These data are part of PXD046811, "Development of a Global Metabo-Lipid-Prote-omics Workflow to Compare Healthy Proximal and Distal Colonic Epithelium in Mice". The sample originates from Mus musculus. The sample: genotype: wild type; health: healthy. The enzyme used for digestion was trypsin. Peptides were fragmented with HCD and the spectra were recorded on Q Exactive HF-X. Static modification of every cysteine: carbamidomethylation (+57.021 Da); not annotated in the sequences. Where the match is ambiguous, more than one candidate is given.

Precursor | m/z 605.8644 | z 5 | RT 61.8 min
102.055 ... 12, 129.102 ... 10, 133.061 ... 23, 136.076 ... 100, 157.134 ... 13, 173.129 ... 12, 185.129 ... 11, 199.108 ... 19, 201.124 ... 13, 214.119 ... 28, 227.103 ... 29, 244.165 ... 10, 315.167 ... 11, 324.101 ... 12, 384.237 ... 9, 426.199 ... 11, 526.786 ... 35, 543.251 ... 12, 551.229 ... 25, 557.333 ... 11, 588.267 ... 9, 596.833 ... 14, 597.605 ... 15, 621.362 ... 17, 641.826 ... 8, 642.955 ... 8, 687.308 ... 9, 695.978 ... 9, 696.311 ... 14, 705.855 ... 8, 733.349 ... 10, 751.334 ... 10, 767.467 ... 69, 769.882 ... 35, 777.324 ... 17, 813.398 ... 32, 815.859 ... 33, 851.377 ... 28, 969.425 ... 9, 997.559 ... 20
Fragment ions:
* 102.055 = imm. E
* 133.061 = y1+
* 136.076 = imm. Y
* 324.101 = b2+
* 551.229 = b4+
* 695.978 = y17+++
* 696.311 = y17+++ M+1
* 777.324 = b6+
Match: YCLNPEYPELSEPTHNHHPHNYYN, 60%